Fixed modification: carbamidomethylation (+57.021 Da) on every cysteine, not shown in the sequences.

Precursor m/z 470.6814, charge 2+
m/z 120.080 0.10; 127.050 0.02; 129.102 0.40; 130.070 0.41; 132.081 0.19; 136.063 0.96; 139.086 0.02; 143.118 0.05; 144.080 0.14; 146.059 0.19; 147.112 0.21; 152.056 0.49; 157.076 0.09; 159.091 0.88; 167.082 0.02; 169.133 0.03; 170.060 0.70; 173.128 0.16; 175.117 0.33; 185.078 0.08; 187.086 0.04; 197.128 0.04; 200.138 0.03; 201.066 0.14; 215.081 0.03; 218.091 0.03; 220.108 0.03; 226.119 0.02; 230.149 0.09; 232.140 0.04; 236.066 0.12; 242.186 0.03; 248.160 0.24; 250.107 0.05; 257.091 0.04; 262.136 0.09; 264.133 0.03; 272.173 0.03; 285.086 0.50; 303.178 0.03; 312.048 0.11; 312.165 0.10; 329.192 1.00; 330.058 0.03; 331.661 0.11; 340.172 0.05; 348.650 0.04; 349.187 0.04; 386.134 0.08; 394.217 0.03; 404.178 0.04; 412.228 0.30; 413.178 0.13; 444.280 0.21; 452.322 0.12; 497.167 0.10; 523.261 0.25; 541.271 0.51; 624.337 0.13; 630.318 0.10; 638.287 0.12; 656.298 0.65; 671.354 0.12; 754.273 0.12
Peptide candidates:
- WDET(ph)PGR | confident
PTMs: phosphorylation on T4; Monoisotopic mass: 939.3488 Da; Precursor mass error: -0.5 ppm; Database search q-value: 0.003; Precursor neutral mass: 939.348 Da
Interpreted peaks: 329.192 y3 | 159.091 W immonium | 656.298 y6-H3PO4 | 541.271 y5-H3PO4 | 175.117 y1 | 412.228 y4-H3PO4 | 754.273 y6 | 312.165 y3-NH3 | 232.140 y2

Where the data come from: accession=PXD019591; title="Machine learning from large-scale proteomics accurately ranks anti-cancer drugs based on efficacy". The origin of the sample is Homo sapiens. Cleavage enzyme: trypsin. Acquisition instrument: Q Exactive Plus.